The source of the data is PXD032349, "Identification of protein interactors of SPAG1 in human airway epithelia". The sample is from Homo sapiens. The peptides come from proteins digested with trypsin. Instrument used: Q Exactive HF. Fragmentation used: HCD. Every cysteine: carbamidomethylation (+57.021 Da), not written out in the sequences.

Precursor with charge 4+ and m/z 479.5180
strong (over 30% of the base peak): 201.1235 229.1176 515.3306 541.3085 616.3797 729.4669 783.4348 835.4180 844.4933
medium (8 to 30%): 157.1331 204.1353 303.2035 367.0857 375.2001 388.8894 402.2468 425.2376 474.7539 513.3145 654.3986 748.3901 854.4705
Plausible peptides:
1. ALRAELEALLSSKDDVGK [0.99]
Mods: none | Calculated mass: 1914.0422 Da | Matched intensity: 36% | Bond coverage: 9 of 17 | Species: Homo sapiens | Measured neutral mass: 1914.043 Da | Order taken from the database: A1-E5, S12-D15, G17-K18
What each peak is:
a2+: 157.13
y2+: 204.14
y3+: 303.20
y9++: 474.75
a5+: 513.31
b5+: 541.31
b6+: 654.40
y7+: 748.39
b7+: 783.43
y8+: 835.42
b8+: 854.47